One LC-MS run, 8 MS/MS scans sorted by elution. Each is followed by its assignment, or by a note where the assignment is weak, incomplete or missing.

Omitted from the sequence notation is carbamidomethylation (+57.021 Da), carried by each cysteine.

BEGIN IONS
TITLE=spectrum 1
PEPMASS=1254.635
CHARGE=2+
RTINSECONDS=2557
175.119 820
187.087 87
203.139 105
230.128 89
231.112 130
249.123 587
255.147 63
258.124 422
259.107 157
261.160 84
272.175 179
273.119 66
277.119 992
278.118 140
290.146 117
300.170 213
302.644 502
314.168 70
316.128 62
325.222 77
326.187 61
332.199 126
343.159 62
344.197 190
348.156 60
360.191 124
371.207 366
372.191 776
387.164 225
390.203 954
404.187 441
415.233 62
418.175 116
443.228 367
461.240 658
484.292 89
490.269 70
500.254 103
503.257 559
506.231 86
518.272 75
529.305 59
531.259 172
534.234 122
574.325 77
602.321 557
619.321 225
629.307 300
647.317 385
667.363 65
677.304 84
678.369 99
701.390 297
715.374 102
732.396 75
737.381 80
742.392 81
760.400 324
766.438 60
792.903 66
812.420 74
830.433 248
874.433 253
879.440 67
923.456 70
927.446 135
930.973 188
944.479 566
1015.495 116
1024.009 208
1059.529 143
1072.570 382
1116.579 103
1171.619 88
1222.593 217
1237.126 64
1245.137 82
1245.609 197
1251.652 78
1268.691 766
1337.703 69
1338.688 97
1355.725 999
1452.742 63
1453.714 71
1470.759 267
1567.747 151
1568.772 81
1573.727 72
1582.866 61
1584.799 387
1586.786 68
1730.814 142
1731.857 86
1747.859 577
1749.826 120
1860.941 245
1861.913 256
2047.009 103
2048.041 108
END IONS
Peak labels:
1355.725	y12
277.119	b2
390.203	b3
175.119	y1
372.191	b3-H2O
1268.691	y11
461.240	b4
249.123	a2
1747.859	y15
944.479	y8
503.257	y4
602.321	y5
404.187	y3
258.124	int. AW
1584.799	y14
647.317	b5
1072.570	y9
443.228	b4-H2O
371.207	int. LAW
760.400	b6
629.307	b5-H2O
701.390	y6
1470.759	y13
874.433	y15^2
830.433	y7
1860.941	y16
387.164	y3-NH3
619.321	a5
300.170	int. WL
1024.009	y17^2
1245.609	precursor-NH3^2
930.973	y16^2
272.175	int. WL-CO
259.107	b2-H2O
1567.747	y14-NH3
1059.529	y18^2
1730.814	y15-NH3
927.446	y8-NH3
332.199	int. FLA
290.146	y2
1015.495	y17-NH3^2
2047.009	y17
678.369	y12^2
1338.688	y12-NH3
230.128	int. AW-CO
484.292	int. LAWL
261.160	int. FL
1245.137	precursor-H2O^2
742.392	b6-H2O
1251.652	y11-NH3
325.222	int. PVK
518.272	int. FLAW
812.420	y7-H2O
1453.714	y13-NH3
923.456	b7
1337.703	y12-H2O
792.903	y14^2
273.119	y2-NH3
1452.742	y13-H2O
343.159	int. NEV
Proposed sequence: EFLAWLYNDSPVKNEVVVNDR via the M+1 peak
Probability correct: 99%
Elemental formula: C114H171N29O35; Backbone bonds with an ion: 18 of 20; Neutral mass: 2507.255 Da (M+1 peak)

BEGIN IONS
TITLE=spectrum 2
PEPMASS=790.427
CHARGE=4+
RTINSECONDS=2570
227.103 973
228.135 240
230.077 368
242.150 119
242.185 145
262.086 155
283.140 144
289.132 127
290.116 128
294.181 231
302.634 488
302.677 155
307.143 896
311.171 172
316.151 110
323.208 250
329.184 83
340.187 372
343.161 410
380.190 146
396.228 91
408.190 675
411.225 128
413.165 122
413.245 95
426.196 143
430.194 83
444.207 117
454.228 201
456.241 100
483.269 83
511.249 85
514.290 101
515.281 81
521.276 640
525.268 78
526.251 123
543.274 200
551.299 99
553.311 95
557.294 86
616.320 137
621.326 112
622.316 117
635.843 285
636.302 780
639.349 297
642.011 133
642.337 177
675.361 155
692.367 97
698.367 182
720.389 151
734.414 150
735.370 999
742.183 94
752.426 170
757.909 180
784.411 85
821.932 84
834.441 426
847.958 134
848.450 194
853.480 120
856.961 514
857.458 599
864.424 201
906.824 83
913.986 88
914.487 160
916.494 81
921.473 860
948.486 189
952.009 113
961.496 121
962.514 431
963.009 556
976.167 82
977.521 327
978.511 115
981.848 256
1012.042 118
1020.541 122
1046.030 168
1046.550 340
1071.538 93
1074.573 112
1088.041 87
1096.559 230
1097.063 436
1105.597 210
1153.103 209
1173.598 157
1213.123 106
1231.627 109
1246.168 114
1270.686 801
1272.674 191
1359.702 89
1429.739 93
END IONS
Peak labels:
735.370	y6
307.143	y2
921.473	y8
636.302	y5
408.190	y3
521.276	y4
1097.063	y20^2 13C
834.441	y7
340.187	int. IPE
1096.559	y20^2
1153.103	y21^2
311.171	int. PNV
1046.030	y19^2
616.320	y11^2
290.116	y2-NH3
289.132	y2-H2O
1020.541	y9
1012.042	b19^2
952.009	y17^2
1231.627	y11
553.311	b11-H2O^2
1429.739	y13
1359.702	y25^2
1088.041	y20-NH3^2
906.824	y25^3
916.494	y16^2
Proposed sequence: VIPELN(deam)GKLTGMAFRVPTPNVSVVDLTCK via the M+2 peak
Probability correct: 90%
Elemental formula: C140H234N36O42S2; Backbone bonds with an ion: 17 of 28; Neutral mass: 3157.679 Da (M+2 peak)

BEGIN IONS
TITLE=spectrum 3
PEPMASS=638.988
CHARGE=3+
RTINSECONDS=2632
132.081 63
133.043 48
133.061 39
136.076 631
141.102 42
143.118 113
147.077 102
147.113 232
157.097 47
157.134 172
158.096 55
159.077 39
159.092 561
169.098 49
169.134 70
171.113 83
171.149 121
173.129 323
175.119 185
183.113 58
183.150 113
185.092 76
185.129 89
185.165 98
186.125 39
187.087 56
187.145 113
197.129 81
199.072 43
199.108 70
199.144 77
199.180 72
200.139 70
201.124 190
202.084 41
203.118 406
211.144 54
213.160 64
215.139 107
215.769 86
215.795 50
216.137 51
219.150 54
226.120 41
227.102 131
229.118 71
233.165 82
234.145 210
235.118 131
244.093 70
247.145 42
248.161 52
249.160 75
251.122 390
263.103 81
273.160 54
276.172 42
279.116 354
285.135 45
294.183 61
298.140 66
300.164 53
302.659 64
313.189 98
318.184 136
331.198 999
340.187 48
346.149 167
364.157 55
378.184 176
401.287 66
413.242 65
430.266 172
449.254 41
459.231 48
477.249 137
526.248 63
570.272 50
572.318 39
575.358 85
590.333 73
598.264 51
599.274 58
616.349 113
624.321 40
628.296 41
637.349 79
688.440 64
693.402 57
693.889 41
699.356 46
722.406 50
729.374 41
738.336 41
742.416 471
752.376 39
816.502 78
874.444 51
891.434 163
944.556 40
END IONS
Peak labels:
331.198	y3
159.092	imm W
251.122	a2
279.116	b2
147.113	y1
234.145	y2
378.184	b3
430.266	y4
477.249	b4
616.349	y5
313.189	y3-H2O
413.242	y4-NH3
300.164	y5-NH3^2
216.137	y2-H2O
157.097	y3-H2O^2
624.321	b5
Proposed sequence: FMVVFDTGSSNLWVPSK via the M+1 peak
Probability correct: 98%
Elemental formula: C89H132N20O25S; Backbone bonds with an ion: 9 of 16; Neutral mass: 1913.942 Da (M+1 peak)

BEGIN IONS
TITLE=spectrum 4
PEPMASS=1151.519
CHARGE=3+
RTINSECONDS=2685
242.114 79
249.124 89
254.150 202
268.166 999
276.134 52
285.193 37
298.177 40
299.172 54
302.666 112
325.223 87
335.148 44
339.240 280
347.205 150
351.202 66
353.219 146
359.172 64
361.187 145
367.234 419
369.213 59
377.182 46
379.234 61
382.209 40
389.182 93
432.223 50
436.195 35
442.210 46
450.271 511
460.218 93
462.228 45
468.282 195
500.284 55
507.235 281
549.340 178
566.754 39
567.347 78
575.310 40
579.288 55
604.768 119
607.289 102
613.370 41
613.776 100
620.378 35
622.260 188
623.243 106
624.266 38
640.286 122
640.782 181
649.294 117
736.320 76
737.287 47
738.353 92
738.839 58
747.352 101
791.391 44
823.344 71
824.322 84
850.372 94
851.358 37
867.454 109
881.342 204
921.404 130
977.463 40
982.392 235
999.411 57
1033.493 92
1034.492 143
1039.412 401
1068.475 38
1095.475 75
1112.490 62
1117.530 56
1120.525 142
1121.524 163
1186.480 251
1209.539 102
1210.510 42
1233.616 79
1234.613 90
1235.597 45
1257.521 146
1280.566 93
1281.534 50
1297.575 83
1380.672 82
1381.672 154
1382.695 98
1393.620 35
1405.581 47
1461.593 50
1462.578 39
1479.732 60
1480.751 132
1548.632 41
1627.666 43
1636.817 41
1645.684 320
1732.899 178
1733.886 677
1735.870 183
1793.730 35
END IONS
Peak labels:
1039.412	y10
1645.684	y16
507.235	y4
1186.480	y11
982.392	y9
881.342	y8
622.260	y5
640.782	b12-NH3^2
1257.521	y12
640.286	b12-H2O^2
604.768	b11-H2O^2
649.294	b12^2
623.243	int. PGHESD
607.289	int. PSGFAF
1209.539	b11-NH3
747.352	b14-H2O^2
613.776	b11^2
389.182	int. FPSG
1280.566	b12-NH3
460.218	int. PSGFA
824.322	y7
1297.575	b12
242.114	int. PSG
1095.475	b10-NH3
823.344	y16^2
359.172	b3-H2O
1112.490	b10
999.411	b9
299.172	int. INA
276.134	int. GFA
1461.593	y14
737.287	y6
377.182	b3
335.148	y2
1627.666	y16-H2O
1548.632	y15
1068.475	y20-H2O^2
436.195	y3
1393.620	b13-NH3
Proposed sequence: QTFPGHESDINAITFFPSGFAFGTGSDDATCR via the M+2 peak
Probability correct: 98%
Elemental formula: C152H216N40O51S; Backbone bonds with an ion: 19 of 31; Neutral mass: 3451.535 Da (M+2 peak)

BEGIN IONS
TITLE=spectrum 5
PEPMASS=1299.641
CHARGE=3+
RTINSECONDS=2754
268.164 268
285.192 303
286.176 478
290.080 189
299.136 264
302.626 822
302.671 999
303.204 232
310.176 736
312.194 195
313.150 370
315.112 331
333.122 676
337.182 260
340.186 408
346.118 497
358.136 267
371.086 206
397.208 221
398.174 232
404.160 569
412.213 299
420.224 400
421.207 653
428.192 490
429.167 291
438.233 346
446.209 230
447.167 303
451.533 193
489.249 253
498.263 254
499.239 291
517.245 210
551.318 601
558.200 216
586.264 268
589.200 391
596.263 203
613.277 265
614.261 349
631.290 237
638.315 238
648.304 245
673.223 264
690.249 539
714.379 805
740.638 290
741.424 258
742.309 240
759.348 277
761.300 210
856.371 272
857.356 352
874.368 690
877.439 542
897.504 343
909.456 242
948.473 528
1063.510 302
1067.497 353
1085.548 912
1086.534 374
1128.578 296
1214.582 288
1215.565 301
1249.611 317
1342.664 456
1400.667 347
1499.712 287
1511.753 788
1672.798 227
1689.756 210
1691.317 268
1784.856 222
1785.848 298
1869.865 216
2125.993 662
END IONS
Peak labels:
1085.548	y8
714.379	y5
1511.753	y26^2
310.176	y2
874.368	b8
333.122	int. ATC
421.207	y3-NH3
551.318	y4
404.160	int. ATCA
877.439	y6
948.473	y7
346.118	int. CAN
428.192	b4-H2O
286.176	b3
340.186	int. PLE
420.224	y3-H2O
1067.497	b10-NH3
857.356	b8-NH3
614.261	b6-NH3
1400.667	y10
438.233	y3
315.112	int. ATC-H2O
447.167	int. TCAN
1063.510	y17^2
1785.848	y14 13C
499.239	b5-H2O
1214.582	y9
1499.712	y11
759.348	b7
856.371	b8-H2O
268.164	b3-H2O
358.136	int. NQD
613.277	b6-H2O
489.249	a5
742.309	b7-NH3
631.290	b6
446.209	b4
1784.856	y14
397.208	int. PLEG
517.245	b5
Proposed sequence: IATCANQDPLEGTTGLKPLMGIDVWEHAYYLQYK via the M+1 peak
Probability correct: 99%
Elemental formula: C176H267N43O53S2; Backbone bonds with an ion: 18 of 33; Neutral mass: 3895.901 Da (M+1 peak)

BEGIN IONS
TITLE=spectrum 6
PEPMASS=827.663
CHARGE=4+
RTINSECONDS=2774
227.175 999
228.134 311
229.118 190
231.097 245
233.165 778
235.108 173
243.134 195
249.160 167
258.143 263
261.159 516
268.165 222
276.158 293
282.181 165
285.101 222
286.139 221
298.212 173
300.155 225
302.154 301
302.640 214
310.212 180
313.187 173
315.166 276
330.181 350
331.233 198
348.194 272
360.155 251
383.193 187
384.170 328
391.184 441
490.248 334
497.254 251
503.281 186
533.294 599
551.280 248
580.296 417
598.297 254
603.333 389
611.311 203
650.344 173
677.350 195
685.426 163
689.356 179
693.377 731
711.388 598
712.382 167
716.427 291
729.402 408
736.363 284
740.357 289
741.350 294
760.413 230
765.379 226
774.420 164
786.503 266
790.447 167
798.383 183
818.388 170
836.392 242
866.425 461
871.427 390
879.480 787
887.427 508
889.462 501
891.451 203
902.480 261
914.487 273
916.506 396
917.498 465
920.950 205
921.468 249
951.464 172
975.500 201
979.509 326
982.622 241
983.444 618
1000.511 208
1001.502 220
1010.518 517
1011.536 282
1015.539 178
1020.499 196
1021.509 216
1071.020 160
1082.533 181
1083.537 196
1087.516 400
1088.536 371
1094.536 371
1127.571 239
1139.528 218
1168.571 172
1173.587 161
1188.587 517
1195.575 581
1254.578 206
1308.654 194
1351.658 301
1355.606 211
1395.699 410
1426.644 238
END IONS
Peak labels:
227.175	b2
533.294	y5
889.462	y8
315.166	y3-H2O
258.143	y5-H2O^2
760.413	y7
1021.509	y9 13C
891.451	b15^2
1020.499	y9
310.212	b3-H2O
1015.539	b9-H2O
790.447	b7
1071.020	b18^2
Proposed sequence: LLTELGYDKIYKDNN(deam)PFDFMENISLEGK
Probability correct: 35%
Lower-ranked matches: LLTELGYDKIYKDN(deam)NPFDFMENISLEGK [30%]; LLTELGYDKIYKDNNPFDFMENISLEGK via the M+1 peak [25%]
A deamidated peptide is hard to tell from a heavier isotope of the unmodified one.
Neutral mass: 3306.623 Da

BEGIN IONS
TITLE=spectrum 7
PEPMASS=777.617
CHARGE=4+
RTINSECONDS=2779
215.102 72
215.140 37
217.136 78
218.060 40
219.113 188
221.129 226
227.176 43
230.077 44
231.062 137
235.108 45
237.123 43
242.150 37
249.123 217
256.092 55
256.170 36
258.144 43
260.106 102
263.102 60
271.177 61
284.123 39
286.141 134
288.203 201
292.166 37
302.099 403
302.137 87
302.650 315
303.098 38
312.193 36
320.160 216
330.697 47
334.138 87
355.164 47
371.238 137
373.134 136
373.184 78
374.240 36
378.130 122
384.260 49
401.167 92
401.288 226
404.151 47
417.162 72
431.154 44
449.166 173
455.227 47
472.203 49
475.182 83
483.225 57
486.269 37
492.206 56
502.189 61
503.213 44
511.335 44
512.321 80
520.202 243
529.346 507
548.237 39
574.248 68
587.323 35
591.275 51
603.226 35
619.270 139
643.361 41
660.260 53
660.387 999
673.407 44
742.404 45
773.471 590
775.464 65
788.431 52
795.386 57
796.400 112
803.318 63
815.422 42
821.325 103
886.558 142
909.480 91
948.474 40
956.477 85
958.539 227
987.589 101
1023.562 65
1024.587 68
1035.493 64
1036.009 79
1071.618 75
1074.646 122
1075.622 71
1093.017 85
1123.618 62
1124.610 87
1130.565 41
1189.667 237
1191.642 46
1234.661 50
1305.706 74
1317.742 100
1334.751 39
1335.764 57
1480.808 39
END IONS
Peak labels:
660.387	y5
773.471	y6
529.346	y4
302.099	int. DDA
520.202	b5
1189.667	y10
401.288	y3
288.203	y2
219.113	b2
449.166	b4
886.558	y7
619.270	b6
231.062	int. DD
286.141	int. DAV
378.130	int. FDD
1074.646	y9
821.325	b8
260.106	int. MQ
987.589	y8
1317.742	y11
401.167	int. DDAV
302.137	int. VSD
334.138	b3
956.477	y16^2
1093.017	y19^2
512.321	y4-NH3
215.102	int. DV
417.162	int. SDVD
1035.493	y18^2
803.318	b8-H2O
502.189	b5-H2O
271.177	y2-NH3
263.102	int. FD
492.206	a5
591.275	a6
384.260	y3-NH3
330.697	y5^2
235.108	int. FD-CO
431.154	b4-H2O
230.077	int. ND
511.335	y4-H2O
227.176	int. LI
258.144	int. AVS
643.361	y5-NH3
284.123	int. VSD-H2O
1480.808	y12
242.150	int. QL
292.166	int. YK
215.140	int. TL
Proposed sequence: AFDDAVSDVDSANDDSYKDSTLIMQLLR via the M+3 peak
Probability correct: 99%
Elemental formula: C131H206N34O51S; Backbone bonds with an ion: 20 of 27; Neutral mass: 3106.439 Da (M+3 peak)

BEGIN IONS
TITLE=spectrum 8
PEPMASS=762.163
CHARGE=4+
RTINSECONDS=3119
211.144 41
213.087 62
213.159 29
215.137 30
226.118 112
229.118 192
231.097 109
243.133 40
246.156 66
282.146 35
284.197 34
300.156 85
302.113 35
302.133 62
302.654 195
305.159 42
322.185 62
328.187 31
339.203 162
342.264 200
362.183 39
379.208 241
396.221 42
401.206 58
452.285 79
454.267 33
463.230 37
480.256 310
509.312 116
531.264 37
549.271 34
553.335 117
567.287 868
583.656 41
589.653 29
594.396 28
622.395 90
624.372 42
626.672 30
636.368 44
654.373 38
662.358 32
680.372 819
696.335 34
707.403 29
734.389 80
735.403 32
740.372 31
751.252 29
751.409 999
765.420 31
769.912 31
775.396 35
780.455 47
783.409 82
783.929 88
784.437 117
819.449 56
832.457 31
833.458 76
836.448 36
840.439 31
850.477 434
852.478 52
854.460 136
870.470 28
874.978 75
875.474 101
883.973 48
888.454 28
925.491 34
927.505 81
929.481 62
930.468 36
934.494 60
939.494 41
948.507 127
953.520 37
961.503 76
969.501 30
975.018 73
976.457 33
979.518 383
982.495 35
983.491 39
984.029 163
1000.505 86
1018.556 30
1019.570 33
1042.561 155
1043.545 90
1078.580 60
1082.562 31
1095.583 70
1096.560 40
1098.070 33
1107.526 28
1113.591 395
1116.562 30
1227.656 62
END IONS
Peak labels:
751.409	y7
567.287	y5
680.372	y6
850.477	y8
1113.591	b11
979.518	y9
480.256	y4
379.208	y3
229.118	int. EV
984.029	b19^2
339.203	b3
1042.561	b10
948.507	b18^2
553.335	int. PKEVV
784.437	b15^2 13C
509.312	b5
226.118	int. PQ
231.097	int. TE
875.474	b17-NH3^2
622.395	b6
783.929	b15^2
300.156	int. EAV
734.389	b14^2
452.285	b4
833.458	b16^2
961.503	y9-H2O
874.978	b17-H2O^2
975.018	b19-H2O^2
1095.583	b11-H2O
213.087	int. TE-H2O
302.133	int. TEA
322.185	y2
1078.580	y10
401.206	int. VTEA
780.455	b8
396.221	int. PQLG
305.159	y2-NH3
211.144	b2
939.494	b18-H2O^2
1096.560	b11-NH3
362.183	y3-NH3
463.230	y4-NH3
282.146	int. EAV-H2O
549.271	y5-H2O
284.197	int. LGL
1098.070	b21^2
454.267	int. PKEV
662.358	y6-H2O
832.457	y8-H2O
328.187	int. EVV
594.396	a6
Proposed sequence: IPQLGLGTFDAPKEVVTEAVEVAISTGFR via the M+1 peak
Probability correct: 99%
Elemental formula: C138H222N34O43; Backbone bonds with an ion: 21 of 28; Neutral mass: 3044.623 Da (M+1 peak)

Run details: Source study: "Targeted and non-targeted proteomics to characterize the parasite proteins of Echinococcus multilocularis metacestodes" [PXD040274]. The sample was prepared from Echinococcus multilocularis. Sample conditions: material: metacestode vesicle tissue; method: nanoLC C18, Q Exactive, data-dependent label-free. The digest was prepared with trypsin. Peptides were fragmented with HCD.